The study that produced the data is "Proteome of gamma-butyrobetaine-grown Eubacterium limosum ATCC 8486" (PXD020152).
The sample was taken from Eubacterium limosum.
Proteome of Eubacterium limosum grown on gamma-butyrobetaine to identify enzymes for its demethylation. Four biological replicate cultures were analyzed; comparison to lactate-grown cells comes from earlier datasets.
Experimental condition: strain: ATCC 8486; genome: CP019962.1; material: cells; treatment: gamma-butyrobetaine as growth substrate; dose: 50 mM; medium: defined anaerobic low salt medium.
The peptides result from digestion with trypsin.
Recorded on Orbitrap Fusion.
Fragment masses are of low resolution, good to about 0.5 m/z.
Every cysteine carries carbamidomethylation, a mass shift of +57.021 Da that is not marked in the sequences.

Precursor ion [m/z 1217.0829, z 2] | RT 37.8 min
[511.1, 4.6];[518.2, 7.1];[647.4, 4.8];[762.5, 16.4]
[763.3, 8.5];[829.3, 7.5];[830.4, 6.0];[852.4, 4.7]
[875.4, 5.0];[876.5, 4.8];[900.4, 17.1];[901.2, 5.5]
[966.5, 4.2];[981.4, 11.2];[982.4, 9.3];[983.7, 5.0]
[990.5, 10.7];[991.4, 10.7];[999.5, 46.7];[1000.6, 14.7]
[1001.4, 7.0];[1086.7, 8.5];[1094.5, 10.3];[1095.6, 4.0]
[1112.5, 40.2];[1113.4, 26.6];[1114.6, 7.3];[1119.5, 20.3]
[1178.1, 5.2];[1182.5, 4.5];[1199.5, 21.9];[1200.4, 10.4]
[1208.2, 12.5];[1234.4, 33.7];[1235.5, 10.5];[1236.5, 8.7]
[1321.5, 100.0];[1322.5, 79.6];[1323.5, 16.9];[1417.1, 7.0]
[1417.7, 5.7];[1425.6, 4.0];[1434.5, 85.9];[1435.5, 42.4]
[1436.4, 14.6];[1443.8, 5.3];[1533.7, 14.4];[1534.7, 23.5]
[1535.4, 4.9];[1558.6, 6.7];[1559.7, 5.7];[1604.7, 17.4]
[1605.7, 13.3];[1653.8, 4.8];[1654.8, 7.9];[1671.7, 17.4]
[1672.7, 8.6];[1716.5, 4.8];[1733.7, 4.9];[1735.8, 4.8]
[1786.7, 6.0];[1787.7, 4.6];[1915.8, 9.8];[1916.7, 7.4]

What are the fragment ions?
ion	m/z
y4	518.2
y5 +E	647.4
y6 +D	762.5
y7 +I	875.4
y8 +D	990.5
y9 +E	1119.5
y10 +D	1234.4
y11 +S	1321.5
y12 +I	1434.5
y13 +V	1533.7
y14 +A	1604.7
y15 +E	1733.7
b8	829.3
b9 +A	900.4
b10 +V	999.5
b11 +I	1112.5
b12 +S	1199.5
b14 +DE	1443.8
b15 +D	1558.6
b16 +I	1671.7
b17 +D	1786.7
b18 +E	1915.8
y12-NH3	1417.7
b10-H2O	981.4
b11-H2O	1094.5
b14-H2O	1425.6
b16-H2O	1653.8
parent-H2O++	1208.2
y6 M+1	763.3
b9 M+1	901.2
b10 M+1	1000.6
b11-H2O M+1	1095.6
b11 M+1	1113.4
b12 M+1	1200.4
y10 M+1	1235.5
y11 M+1	1322.5
y12 M+1	1435.5
b15 M+1	1559.7
y14 M+1	1605.7
b16 M+1	1672.7
b17 M+1	1787.7
b18 M+1	1916.7

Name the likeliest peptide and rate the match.
* GAEIESLEAVISDEDIDEEITR: 99%

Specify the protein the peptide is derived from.
Trigger factor (tig, A0AAC9QTY8), residues 123 to 144.

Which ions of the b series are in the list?
b8, b9, b10, b11, b12, b14, b15, b16, b17 and b18.